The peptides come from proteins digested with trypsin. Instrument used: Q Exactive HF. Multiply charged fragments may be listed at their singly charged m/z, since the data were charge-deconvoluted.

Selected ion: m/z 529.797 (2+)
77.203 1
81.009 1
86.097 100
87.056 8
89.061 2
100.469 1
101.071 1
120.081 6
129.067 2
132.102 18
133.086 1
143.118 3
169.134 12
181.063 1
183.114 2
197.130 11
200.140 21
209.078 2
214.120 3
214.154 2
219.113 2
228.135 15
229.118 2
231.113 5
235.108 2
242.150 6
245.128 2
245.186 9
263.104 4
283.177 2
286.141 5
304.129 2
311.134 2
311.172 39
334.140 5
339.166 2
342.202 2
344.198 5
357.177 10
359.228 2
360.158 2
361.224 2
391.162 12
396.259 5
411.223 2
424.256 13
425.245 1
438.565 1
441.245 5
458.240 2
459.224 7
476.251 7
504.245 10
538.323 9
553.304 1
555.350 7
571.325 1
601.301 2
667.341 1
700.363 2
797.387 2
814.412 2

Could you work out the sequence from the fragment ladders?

Given a precursor m/z of 529.797 and a charge of 2+, the neutral mass equals 1057.579 Da.

Here is the y series, read from the C-terminus and starting from water plus a proton (19.018):
y1 132.102: +113.084 = L/I
y2 245.186: +113.084 = L/I
y3 359.228: +114.042 = N
y5 555.350: +196.122 = maybe P + V; order not shown
Subtracting the last y ion from MH+: 503.24 = an unresolved gap

b ions in order from the N-terminus, measured from a proton (1.007):
b? 129.067: +128.060 = maybe Q, or A + G; order not shown
b? 242.150: +113.083 = L/I
b? 357.177: +115.027 = D
b? 504.245: +147.068 = F
b? 601.301: +97.056 = P
b? 700.363: +99.062 = V
b? 814.412: +114.049 = N
Subtracting water and the last b ion from MH+: 226.16 = a mass that would fit L/I + L/I

What the steps support is <gap 128.060>LDFPVNLL; they leave the rest open. L is written for L/I.

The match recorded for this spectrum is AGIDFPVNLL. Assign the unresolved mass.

- AG: calculated 128.059, observed 128.060
The peptide's calculated mass is 1057.581 Da.

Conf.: 0.99
Interpreted peaks:
86.097	imm L/I
87.056	imm N
101.071	a2
120.081	imm F
129.067	b2
132.102	y1
169.134	PV-CO internal
197.130	PV internal
200.140	NL-CO internal
214.120	VN internal
214.154	a3
228.135	NL internal
229.118	ID internal
235.108	DF-CO internal
242.150	b3
245.128	FP internal
245.186	y2
263.104	DF internal
286.141	GID internal
311.172	PVN internal
339.166	b4-H2O
342.202	y3-NH3
344.198	FPV internal
357.177	b4
359.228	y3
360.158	DFP internal
424.256	PVNL internal
458.240	FPVN internal
459.224	DFPV internal
476.251	a5
504.245	b5
538.323	y5-NH3
555.350	y5
601.301	b6
700.363	b7
797.387	b8-NH3
814.412	b8